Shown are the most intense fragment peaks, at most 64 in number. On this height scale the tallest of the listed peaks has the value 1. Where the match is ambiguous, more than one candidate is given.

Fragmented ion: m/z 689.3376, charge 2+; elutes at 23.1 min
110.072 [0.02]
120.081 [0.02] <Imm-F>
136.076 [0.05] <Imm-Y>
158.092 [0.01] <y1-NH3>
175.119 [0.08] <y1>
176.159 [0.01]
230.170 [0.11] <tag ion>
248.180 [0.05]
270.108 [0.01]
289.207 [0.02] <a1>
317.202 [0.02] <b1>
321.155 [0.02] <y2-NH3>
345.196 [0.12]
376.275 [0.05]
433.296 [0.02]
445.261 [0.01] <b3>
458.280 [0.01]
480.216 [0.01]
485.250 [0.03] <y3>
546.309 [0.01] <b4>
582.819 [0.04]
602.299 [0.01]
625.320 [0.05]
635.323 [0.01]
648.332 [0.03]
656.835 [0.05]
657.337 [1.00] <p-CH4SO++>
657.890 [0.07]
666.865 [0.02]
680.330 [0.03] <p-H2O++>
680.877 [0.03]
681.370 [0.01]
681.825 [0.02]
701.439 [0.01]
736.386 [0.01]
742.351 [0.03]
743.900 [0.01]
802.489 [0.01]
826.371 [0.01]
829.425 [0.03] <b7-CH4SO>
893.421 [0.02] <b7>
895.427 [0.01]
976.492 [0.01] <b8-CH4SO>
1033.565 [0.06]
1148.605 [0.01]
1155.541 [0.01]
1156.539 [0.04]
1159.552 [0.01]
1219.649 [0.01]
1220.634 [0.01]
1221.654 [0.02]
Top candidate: (tmt)-SGATM(ox)AEFYR [favoured, 70%]; something else [outside chance, 30%]
Precursor neutral mass: 1376.661 Da

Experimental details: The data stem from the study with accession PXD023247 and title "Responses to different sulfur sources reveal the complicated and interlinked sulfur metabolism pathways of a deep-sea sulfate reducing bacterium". Organism of origin: Oceanidesulfovibrio marinus. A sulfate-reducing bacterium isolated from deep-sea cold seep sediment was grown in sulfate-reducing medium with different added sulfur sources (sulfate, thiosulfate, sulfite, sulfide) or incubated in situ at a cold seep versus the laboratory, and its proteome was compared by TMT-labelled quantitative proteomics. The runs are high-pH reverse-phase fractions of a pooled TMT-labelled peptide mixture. Experimental condition: run type: fraction series; strain: CS1; material: cells. Protease for the digest: trypsin. Mass spectrometer: Q Exactive Plus. Fragmentation method: HCD.